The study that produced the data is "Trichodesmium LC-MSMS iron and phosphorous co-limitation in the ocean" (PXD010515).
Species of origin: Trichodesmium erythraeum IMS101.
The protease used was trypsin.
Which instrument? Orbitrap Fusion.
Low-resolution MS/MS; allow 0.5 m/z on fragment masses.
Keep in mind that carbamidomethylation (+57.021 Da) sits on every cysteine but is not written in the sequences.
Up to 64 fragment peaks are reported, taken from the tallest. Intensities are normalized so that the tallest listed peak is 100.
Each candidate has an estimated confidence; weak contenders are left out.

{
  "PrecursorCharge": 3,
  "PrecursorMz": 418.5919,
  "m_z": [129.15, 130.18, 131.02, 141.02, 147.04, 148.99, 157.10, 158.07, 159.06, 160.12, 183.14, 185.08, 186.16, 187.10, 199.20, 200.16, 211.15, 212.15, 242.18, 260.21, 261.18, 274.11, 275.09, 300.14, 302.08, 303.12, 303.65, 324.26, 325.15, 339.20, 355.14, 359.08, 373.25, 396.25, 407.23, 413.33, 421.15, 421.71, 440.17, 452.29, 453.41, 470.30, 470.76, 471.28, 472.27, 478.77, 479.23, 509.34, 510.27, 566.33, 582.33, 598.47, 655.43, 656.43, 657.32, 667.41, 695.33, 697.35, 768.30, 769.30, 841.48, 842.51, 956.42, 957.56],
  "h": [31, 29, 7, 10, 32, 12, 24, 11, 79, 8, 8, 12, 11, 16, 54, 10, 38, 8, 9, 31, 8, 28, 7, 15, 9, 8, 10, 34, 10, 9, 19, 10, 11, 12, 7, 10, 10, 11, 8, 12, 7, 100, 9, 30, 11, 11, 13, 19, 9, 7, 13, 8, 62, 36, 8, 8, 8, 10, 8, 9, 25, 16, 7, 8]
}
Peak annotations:
129.15,y1-H2O
147.04,y1
159.06,imm. W
187.10,y3^2
199.20,a2
242.18,y2-H2O
260.21,y2
300.14,b5^2 or y5^2
373.25,y3
421.71,y7^2
452.29,y4-H2O
470.30,y4
479.23,y8^2
598.47,y5
655.43,y6
841.48,y7
842.51,y7 M+1
956.42,y8
Proposed peptide: ILADWGKPLIK (99%)
Modifications: none
Monoisotopic mass: 1252.7543 Da
Mass error: -0.4 ppm
Matched intensity: 47%
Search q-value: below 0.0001
From protein: Dynamin N-terminal domain-containing protein (Tery_4018, Q10XI8)
Order taken from the database: I1-A3